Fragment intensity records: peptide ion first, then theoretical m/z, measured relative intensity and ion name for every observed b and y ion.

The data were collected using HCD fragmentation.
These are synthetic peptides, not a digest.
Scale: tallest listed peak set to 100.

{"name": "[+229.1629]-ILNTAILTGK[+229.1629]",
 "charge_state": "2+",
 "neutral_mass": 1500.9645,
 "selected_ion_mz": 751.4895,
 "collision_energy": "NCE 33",
 "productMz": [343.254,376.276,433.297,456.338,534.345,570.381,647.429,671.429,742.466,760.513,831.550,855.550,932.598,968.634,1046.641,1069.682,1159.725],
 "ab": [100,17,40,45,43,22,38,16,33,16,12,17,9,9,12,5,12],
 "label": ["b_1+","y_1+","y_2+","b_2+","y_3+","b_3+","y_4+","b_4+","b_5+","y_5+","y_6+","b_6+","y_7+","b_7+","y_8+","b_8+","y_9+"]}

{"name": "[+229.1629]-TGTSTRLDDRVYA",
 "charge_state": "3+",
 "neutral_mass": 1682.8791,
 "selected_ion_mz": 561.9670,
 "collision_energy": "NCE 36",
 "productMz": [253.118,417.238,489.287,508.288,531.293,576.319,588.807,623.315,677.367,738.342,851.426],
 "ab": [25,25,12,38,100,25,75,62,12,25,25],
 "label": ["y_2+","b_6++","b_3+","y_4+","b_8++","b_4+","b_9++","y_5+","b_5+","y_6+","y_7+"]}

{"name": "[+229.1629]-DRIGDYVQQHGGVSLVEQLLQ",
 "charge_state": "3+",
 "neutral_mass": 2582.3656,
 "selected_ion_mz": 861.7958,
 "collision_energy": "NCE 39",
 "productMz": [147.076,260.160,345.197,393.719,475.251,501.298,524.785,588.814,652.843,721.373,749.884,778.394,786.431,827.929,871.445,927.987,949.494,977.521,1042.042,1106.071,1176.621,1304.680,1441.739],
 "ab": [100,33,24,38,10,10,8,27,67,32,30,54,51,27,30,19,6,11,11,6,10,16,8],
 "label": ["y_1+","y_2+","b_1+","b_5++","b_6++","b_2+","b_7++","b_8++","b_9++","b_10++","b_11++","b_12++","b_5+","b_13++","b_14++","b_15++","b_6+","b_16++","y_19++","b_18++","b_8+","b_9+","b_10+"]}